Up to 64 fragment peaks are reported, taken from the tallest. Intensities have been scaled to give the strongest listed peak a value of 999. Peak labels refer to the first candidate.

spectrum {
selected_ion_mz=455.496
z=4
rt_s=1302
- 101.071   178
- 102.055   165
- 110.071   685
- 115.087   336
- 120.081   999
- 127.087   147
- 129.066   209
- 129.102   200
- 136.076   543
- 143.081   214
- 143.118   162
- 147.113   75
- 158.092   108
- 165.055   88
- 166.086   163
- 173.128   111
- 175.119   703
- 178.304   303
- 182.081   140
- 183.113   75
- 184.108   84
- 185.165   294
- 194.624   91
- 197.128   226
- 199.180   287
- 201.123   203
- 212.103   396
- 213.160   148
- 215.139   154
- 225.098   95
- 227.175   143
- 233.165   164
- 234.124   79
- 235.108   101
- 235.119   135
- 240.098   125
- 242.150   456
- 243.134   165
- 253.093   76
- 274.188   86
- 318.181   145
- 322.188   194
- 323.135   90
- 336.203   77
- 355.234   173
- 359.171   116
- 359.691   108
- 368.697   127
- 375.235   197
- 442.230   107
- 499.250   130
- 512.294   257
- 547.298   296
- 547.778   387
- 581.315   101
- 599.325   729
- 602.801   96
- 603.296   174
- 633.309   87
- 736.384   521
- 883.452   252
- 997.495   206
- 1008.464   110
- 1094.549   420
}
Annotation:
y1 175.119
y2 274.188
y3 375.235
y4 512.294
y5 599.325
y6 736.384
y6 2+ 368.697
y7 883.452
y7 2+ 442.230
y8 997.495
y8 2+ 499.250
y9 1094.549
y9 2+ 547.778
b2 143.081
b3 242.150
b4 355.234
y1-NH3 158.092
y5-H2O 581.315
y6-H2O 2+ 359.691
y10-H2O 2+ 602.801
y10-NH3 2+ 603.296
a2 115.087
int. TV-CO 173.128
int. TV-H2O 183.113
int. PN-CO 184.108
int. VL-CO 185.165
int. LL-CO 199.180
int. TV 201.123
int. PN 212.103
int. VL 213.160
int. LE-CO 215.139
int. HS 225.098
int. LL 227.175
int. LE 243.134
int. PNF 359.171
immonium Q 101.071
immonium E 102.055
immonium H 110.071
immonium F 120.081
Interpretation: AAVLLEQPNFHSHTVR
Confidence: very high, 99%
Not ruled out: none found
Mods: none | Molecular formula: C81H127N25O23 | Calculated mass: 1817.9537 Da | Matched intensity: 72% | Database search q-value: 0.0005 | Peptide ends: one end was not made by the enzyme | Stretches of unproven order: L5-Q7

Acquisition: Species of origin: Scylla paramamosain. Protein digestion was performed with trypsin. MS/MS on Orbitrap Fusion Lumos, fragmentation by HCD.